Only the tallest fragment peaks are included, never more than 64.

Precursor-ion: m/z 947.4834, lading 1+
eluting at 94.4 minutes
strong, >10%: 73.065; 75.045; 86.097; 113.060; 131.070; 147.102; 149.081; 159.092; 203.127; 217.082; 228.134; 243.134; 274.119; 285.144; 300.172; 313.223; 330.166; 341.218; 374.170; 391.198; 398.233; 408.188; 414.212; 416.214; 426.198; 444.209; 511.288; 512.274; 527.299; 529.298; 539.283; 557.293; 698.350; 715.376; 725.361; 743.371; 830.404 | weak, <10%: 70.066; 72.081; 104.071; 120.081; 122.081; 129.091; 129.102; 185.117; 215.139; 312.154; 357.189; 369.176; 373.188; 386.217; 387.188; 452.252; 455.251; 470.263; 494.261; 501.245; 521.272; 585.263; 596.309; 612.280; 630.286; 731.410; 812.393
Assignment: SELGGIWSV (confident)
Modifications: none; Explained intensity: 51%; Backbone bonds with an ion: 7 of 8; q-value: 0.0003; From protein: COP9 signalosome complex subunit 8 (COPS8, Q99627)
Annotation:
72.08,immonium V
86.10,immonium L/I
159.09,immonium W
217.08,b_2+
228.13,int(LGG)
330.17,b_3+
341.22,int(LGGI)
369.18,b_4-H2O+
373.19,y_3-H2O+
387.19,b_4+
391.20,y_3+
414.21,int(GGIW)
416.21,a_5+
426.20,b_5-H2O+
444.21,b_5+
529.30,a_6+
539.28,b_6-H2O+
557.29,b_6+
715.38,a_7+
725.36,b_7-H2O+
731.41,y_7+
743.37,b_7+
812.39,b_8-H2O+
830.40,b_8+

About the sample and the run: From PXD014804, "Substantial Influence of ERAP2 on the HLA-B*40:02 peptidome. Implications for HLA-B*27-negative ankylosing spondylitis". Species sampled: Homo sapiens. Sample conditions: strain: HMy2.C1R transfected with HLA-B*40:02; material: B lymphoblastoid cells; extract: HLA class I-bound peptides (W6/32 immunoaffinity, acid elution). The workflow contained no protease digestion step. The instrument in this experiment was Q Exactive; ions were fragmented by HCD.